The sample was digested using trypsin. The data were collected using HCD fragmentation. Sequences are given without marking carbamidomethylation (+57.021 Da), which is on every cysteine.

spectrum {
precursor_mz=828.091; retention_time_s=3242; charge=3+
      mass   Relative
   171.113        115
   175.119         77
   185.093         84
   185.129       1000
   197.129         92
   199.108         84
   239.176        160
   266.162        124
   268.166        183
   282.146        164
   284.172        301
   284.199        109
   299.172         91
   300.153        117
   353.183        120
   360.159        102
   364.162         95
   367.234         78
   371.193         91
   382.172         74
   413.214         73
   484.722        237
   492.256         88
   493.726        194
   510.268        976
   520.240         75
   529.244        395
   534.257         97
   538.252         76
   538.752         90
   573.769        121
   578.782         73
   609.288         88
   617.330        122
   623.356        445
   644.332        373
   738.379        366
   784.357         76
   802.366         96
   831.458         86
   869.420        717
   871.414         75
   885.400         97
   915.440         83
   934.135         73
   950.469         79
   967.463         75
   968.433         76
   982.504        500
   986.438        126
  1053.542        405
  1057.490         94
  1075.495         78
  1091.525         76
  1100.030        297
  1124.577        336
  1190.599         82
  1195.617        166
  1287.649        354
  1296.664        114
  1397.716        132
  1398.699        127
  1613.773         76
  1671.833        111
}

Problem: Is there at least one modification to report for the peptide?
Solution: None.

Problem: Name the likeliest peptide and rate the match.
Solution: IAVPTTAGTGSETTAAAIMDLPEHK
Assignment confidence: secure

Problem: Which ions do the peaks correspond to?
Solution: 171.113 is int AV; 185.129 is b2; 197.129 is int VP; 199.108 is int PT; 266.162 is y2-18; 268.166 is int AVP; 282.146 is int PTT-18; 284.172 is y2; 284.199 is b3; 300.153 is int PTT; 360.159 is int IMD; 364.162 is int PEH; 371.193 is int PTTA; 413.214 is y3; 492.256 is y4-18; 510.268 is y4; 623.356 is y5; 738.379 is y6; 869.420 is y7; 950.469 is y19(2+); 982.504 is y8; 1053.542 is y9; 1091.525 is y22-17(2+); 1100.030 is y22(2+); 1124.577 is y10; 1195.617 is y11; 1287.649 is b14; 1296.664 is y12; 1397.716 is y13; 1613.773 is y15

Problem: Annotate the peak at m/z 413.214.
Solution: Assignment for m/z 413.214: y3, i.e. the last 3 residues (EHK), charge 1+.

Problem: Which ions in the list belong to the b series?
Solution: b2, b3 and b14.